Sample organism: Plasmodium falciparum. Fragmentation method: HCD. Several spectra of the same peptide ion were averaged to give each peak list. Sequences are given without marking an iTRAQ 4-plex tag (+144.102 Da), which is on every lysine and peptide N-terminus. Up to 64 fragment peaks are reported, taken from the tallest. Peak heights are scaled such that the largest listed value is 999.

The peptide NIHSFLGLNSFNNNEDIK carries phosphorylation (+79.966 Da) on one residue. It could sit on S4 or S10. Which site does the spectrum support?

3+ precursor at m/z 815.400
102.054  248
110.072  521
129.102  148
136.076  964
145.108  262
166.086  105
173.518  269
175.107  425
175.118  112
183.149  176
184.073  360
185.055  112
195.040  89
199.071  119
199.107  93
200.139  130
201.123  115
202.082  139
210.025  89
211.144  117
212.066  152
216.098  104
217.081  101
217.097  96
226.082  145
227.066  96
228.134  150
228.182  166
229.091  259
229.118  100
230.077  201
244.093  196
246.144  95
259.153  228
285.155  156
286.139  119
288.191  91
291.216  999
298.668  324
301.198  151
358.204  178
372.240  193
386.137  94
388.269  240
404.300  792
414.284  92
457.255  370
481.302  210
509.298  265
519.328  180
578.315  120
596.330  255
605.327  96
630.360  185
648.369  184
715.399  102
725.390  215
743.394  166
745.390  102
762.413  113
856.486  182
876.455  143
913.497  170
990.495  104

Judged by b4++ at 298.668, b7++ at 457.255 and b4 at 596.330, the fit is to S10 and not to S4. The site of modification is S10; the peptide is NIHSFLGLNS[Phospho]FNNNEDIK.

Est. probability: 0.99
Explained peaks:
y1: 291.216
y2: 404.300
immonium H: 110.072
b7++: 457.255
b4++: 298.668
b3: 509.298
tag ion: 145.108
internal NN: 229.091
b4: 596.330
immonium E: 102.054
b1: 259.153
b5-H2O: 725.390
a3: 481.302
internal NE: 244.093
b2: 372.240
y4-H2O: 630.360
y4: 648.369
b6: 856.486
y3: 519.328
b7: 913.497
b5: 743.394
internal GLN: 285.155
internal LN: 228.134
internal NE-H2O: 226.082
y6: 876.455
internal LN-CO: 200.139
b4-H2O: 578.315
internal DI-CO: 201.123
y5: 762.413
y7: 990.495
internal NE-CO: 216.098
y5-NH3: 745.390
a5: 715.399
internal DI: 229.118
b10-H3PO4++: 605.327
b3-H2O++: 246.144